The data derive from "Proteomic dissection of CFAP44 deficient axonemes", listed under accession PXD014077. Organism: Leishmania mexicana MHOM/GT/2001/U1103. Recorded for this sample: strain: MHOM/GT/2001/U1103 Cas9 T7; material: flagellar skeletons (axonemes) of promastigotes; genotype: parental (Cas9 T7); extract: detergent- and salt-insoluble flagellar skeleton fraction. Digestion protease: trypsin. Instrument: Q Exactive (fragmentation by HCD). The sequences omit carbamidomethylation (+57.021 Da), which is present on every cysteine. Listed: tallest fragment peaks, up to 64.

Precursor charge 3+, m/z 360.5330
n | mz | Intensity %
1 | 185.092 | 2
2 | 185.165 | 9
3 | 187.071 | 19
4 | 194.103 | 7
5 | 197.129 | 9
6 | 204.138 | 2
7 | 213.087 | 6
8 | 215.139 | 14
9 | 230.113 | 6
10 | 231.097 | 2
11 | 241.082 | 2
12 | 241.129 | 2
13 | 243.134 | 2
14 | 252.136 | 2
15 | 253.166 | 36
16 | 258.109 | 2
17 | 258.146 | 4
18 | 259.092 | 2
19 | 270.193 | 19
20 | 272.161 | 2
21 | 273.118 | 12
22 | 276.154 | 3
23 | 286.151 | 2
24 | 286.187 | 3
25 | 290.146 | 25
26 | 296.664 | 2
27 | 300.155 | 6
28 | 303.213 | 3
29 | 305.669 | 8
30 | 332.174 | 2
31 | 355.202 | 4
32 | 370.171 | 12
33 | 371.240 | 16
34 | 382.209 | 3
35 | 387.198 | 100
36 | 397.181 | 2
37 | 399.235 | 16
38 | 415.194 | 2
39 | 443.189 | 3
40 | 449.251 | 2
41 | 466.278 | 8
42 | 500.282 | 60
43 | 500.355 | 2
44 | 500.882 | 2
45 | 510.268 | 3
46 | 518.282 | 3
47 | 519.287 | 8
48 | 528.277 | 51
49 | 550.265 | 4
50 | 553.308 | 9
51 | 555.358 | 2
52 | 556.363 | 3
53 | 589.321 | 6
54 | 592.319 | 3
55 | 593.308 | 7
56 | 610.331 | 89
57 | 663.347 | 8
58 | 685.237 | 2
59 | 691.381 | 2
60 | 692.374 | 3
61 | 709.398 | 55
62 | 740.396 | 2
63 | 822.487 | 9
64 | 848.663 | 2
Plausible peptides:
1. AGEIVGSYKR - very strong, 99%
PTMs: none; Cleavages seen: 6 of 9; From protein: C2 domain-containing protein (LMXM_14_1440, E9APZ2); Protein positions: 517-526; Precursor neutral mass: 1078.577 Da; Order not shown by the fragments: A1-E3, K9-R10
Peak labels: 610.331: y5+, 709.398: y6+, 553.308: y4+, 822.487: y7+, 466.278: y3+, 305.669: y5++, 593.308: y5-NH3+, 300.155: internal GEI, 230.113: a3+, 355.202: y6++, 303.213: y2+, 692.374: y6-NH3+, 592.319: y5-H2O+, 286.187: y2-NH3+, 296.664: y5-H2O++, 449.251: y3-NH3+, 258.109: b3+, 691.381: y6-H2O+